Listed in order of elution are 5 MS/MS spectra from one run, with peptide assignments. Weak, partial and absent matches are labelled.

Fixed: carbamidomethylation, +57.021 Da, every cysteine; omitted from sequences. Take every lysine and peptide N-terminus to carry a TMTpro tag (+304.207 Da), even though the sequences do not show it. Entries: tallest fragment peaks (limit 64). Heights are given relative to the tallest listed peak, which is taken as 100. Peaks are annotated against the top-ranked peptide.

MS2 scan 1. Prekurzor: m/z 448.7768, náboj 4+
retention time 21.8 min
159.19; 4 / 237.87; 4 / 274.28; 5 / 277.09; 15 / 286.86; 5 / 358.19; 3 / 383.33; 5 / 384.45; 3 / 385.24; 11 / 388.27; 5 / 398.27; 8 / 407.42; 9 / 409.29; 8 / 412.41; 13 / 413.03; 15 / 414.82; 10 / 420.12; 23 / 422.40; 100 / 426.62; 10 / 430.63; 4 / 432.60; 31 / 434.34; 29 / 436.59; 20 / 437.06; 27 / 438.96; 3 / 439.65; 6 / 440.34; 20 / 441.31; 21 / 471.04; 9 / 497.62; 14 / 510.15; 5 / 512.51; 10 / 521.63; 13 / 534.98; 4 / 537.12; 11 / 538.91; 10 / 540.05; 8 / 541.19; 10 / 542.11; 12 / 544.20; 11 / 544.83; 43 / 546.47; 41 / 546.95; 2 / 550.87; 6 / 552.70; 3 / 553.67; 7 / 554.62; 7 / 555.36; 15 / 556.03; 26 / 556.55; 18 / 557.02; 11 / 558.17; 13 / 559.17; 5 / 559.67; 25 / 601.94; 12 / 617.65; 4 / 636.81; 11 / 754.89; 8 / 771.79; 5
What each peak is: none
Possible peptides: no peptide assigned

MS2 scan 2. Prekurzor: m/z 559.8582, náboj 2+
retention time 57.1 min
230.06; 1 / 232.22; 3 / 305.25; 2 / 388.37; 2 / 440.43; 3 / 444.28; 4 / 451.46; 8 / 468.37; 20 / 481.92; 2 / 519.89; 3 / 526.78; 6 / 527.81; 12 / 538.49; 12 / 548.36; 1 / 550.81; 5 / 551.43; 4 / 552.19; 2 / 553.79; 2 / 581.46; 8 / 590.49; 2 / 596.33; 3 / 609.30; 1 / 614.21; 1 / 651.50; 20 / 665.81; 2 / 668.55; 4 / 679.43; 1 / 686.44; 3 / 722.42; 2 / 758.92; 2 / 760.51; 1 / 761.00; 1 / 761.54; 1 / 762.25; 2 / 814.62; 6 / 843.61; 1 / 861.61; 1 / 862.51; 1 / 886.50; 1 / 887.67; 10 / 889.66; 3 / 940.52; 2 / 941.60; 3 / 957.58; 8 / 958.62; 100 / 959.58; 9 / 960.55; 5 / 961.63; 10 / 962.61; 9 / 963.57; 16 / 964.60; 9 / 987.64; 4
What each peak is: none
Possible peptides: not identified

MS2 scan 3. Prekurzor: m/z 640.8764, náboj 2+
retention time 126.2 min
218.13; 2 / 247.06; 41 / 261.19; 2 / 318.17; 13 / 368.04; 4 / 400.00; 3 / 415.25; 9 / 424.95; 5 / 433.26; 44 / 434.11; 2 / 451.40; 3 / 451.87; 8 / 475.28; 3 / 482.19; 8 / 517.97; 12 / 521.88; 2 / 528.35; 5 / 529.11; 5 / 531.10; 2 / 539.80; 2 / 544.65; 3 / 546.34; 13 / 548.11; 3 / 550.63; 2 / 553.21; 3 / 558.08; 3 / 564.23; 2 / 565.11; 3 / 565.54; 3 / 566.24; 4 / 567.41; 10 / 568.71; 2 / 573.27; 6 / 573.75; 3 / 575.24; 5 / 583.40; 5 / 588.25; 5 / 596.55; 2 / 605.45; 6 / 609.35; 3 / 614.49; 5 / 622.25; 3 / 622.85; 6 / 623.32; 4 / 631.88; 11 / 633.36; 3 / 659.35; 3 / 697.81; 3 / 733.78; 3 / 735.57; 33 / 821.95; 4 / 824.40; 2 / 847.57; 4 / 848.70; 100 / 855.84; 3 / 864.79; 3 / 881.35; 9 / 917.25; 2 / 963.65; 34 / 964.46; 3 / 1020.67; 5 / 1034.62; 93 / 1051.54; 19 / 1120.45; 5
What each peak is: none
Possible peptides: none found

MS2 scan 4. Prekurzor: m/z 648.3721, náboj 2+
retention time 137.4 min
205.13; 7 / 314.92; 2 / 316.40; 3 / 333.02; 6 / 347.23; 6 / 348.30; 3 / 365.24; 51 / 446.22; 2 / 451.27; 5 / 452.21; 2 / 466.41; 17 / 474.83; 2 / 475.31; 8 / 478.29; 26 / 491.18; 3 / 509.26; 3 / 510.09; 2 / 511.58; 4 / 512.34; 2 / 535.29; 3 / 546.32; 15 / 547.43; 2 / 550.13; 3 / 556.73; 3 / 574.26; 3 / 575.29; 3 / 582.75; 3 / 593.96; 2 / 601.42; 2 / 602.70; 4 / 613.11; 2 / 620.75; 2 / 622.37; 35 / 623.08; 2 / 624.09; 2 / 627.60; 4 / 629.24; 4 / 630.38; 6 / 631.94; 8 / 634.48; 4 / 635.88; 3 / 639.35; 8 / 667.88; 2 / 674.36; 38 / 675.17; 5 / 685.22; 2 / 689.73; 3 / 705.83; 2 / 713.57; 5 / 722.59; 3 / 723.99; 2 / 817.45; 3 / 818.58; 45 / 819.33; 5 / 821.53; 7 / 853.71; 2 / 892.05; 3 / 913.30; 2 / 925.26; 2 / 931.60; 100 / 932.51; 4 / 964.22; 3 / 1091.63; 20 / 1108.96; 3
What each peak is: none
Possible peptides: no reliable match

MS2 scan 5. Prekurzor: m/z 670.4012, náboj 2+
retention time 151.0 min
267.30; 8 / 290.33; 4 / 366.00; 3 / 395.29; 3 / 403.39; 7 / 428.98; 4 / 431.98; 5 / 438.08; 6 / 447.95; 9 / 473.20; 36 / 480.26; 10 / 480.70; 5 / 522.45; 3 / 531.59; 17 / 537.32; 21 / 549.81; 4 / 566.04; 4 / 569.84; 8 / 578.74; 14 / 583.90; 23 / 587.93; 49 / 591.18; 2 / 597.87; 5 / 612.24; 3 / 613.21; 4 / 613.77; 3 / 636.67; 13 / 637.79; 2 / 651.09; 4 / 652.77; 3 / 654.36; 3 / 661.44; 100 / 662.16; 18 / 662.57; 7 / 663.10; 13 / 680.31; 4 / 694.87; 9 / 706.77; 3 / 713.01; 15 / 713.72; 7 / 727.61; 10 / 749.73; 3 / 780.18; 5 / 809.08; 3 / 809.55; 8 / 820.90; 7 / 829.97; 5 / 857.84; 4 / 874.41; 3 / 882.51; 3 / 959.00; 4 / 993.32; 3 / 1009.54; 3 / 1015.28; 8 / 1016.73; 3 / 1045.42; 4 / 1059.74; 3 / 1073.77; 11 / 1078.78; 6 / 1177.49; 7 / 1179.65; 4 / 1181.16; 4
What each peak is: none
Possible peptides: no confident match

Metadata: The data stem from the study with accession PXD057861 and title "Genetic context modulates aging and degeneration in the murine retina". The sample was prepared from Mus musculus. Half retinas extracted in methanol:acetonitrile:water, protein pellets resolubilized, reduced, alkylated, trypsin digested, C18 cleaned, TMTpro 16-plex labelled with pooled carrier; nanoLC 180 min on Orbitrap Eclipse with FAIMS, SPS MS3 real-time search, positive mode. Sample details: material: retina; mixed conditions: nine mouse strains at 4, 12 and 18 months, both sexes, plus pooled carrier channel. Cleavage enzyme: trypsin. Fragmentation was carried out by CID, with Orbitrap Eclipse as the instrument. Fragment m/z values are accurate only to about 0.5.